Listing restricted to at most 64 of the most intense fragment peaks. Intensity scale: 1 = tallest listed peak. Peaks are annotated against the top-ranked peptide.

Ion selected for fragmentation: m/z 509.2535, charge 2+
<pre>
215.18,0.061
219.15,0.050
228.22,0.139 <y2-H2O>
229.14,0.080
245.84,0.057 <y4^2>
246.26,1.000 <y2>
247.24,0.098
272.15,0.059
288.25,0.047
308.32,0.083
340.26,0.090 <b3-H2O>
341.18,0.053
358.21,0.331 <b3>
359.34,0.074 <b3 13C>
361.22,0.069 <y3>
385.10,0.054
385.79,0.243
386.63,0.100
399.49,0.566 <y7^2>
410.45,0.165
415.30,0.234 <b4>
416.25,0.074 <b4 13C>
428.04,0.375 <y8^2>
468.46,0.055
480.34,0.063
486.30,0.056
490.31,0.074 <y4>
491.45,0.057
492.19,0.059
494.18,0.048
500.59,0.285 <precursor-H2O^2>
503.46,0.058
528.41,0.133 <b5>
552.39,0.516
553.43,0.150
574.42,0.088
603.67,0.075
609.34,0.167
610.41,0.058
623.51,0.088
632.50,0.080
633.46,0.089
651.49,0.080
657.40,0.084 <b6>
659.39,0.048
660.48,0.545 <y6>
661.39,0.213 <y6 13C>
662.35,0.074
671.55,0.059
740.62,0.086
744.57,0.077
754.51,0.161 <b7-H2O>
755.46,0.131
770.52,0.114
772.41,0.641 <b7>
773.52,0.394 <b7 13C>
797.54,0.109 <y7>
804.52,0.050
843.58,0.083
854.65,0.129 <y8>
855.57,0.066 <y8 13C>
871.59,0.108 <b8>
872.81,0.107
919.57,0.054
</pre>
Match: YGHGIEDVK
Confidence in the match: very strong
Competing matches: -
Chemical formula: C45H68N12O15 | Mass error: -0.3 ppm | Matched intensity: 61% | Cleavages seen: 8 of 8 | Observed mass: 1016.492 Da | Residues whose order the peaks leave open: none

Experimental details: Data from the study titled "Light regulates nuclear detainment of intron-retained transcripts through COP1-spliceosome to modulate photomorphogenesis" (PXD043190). Taxonomy: Arabidopsis thaliana. Experimental condition: genotype: DCS4 overexpression (Flag tag); treatment: immunoprecipitation bait DCS4 (Flag tag). The digest was prepared with trypsin. Data were collected with HCD fragmentation on Orbitrap Fusion. Expect fragment mass errors of up to 0.5 m/z.